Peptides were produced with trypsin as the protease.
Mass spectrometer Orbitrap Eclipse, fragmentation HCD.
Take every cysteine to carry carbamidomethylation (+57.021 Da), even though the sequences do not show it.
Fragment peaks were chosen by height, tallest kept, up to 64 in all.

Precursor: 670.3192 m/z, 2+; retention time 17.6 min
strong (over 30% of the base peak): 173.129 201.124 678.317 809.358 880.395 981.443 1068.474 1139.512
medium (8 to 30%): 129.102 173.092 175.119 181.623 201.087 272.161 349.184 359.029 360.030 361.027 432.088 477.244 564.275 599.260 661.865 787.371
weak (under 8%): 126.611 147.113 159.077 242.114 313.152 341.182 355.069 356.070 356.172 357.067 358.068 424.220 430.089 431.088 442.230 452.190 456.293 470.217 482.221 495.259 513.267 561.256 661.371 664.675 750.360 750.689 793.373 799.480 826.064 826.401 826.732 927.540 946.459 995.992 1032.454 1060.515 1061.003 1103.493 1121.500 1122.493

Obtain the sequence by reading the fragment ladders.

Given a precursor m/z of 670.3192 and a charge of 2+, the neutral mass equals 1338.624 Da.

y ladder, starting at 19.018 for water plus a proton, read from the C-terminus:
y1 175.119: +156.101 = R
y3 349.184: +174.065 = a gap consistent with S + S
y4 477.244: +128.060 = Q
y5 564.275: +87.031 = S
y6 678.317: +114.042 = N
y7 809.358: +131.041 = M
y8 880.395: +71.037 = A
y9 981.443: +101.048 = T
y10 1068.474: +87.031 = S
y11 1139.512: +71.038 = A
The last y ion falls 200.12 short of MH+, which corresponds to perhaps L/I + S, or T + V (order unknown)

The b-ion series, read from the N-terminus, with a start of 1.007 (one proton):
b2 201.124: +200.117 = perhaps L/I + S, or T + V (order unknown)
b3 272.161: +71.037 = A

These singly charged ions give only part of the sequence: {200.117}ASTAMNSQ{174.065}R.

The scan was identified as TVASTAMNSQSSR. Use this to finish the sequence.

- TV: calculated 200.116, observed 200.117
- SS: calculated 174.064, observed 174.065
The whole peptide comes to 1338.620 Da, against 1338.624 measured.

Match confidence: very strong, 99%
Peaks accounted for: 173.129 a_2 | 1139.512 y_11 | 201.124 b_2 | 1068.474 y_10 | 809.358 y_7 | 880.395 y_8 | 678.317 y_6 | 981.443 y_9 | 272.161 b_3 | 175.119 y_1 | 564.275 y_5 | 173.092 int TA | 349.184 y_3 | 477.244 y_4 | 442.230 b_5-H2O | 482.221 y_9-H2O^2 | 1122.493 y_11-NH3 | 513.267 b_6-H2O | 561.256 y_11-H2O^2 | 1121.500 y_11-H2O | 341.182 b_4-H2O | 159.077 int AS